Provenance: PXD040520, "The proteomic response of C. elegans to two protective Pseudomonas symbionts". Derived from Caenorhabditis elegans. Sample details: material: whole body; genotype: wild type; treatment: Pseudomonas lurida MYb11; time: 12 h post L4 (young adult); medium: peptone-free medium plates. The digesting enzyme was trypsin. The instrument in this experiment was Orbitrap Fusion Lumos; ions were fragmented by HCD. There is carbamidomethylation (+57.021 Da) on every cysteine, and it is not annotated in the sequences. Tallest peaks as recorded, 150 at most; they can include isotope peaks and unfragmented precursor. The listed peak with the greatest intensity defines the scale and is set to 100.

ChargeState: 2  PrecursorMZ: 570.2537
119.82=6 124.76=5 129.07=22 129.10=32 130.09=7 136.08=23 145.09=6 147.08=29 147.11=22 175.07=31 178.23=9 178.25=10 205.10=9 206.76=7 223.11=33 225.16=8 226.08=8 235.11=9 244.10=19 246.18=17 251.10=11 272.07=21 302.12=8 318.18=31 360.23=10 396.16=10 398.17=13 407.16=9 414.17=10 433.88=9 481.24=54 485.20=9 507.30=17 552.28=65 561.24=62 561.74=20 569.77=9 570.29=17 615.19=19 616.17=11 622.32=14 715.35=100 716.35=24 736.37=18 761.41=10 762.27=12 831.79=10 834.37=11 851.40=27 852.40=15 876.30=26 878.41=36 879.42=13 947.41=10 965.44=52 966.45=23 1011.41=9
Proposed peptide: SSSYYAYGNK, probability 0.99
Modifications: none
Formula: C51H70N12O18
Theoretical neutral mass: 1138.4931 Da
Error: -0.2 ppm
Explained intensity: 58%
Bond coverage: 7 of 9
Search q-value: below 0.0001
Protein's organism: Caenorhabditis elegans
Observed mass: 1138.493 Da
Ions assigned: 147.11 y_1 | 318.18 y_3 | 481.24 y_4 | 552.28 y_5 | 715.35 y_6 | 878.41 y_7 | 965.44 y_8 | 175.07 b_2 | 129.10 y_1-H2O | 130.09 y_1-NH3 | 244.10 b_3-H2O | 407.16 b_4-H2O | 147.08 a_2 | 223.11 SY-CO internal | 235.11 YA internal | 251.10 SY internal | 396.16 SYY-H2O internal | 398.17 YYA internal | 414.17 SYY internal | 485.20 SYYA internal | 136.08 Imm-Y | 716.35 y_6+i | 879.42 y_7+i | 966.45 y_8+i
Probable second peptide in the scan: QCDNDFNVK [z=2] - 246.18 y_2 | 360.23 y_3 | 507.30 y_4 | 622.32 y_5 | 736.37 y_6 | 851.40 y_7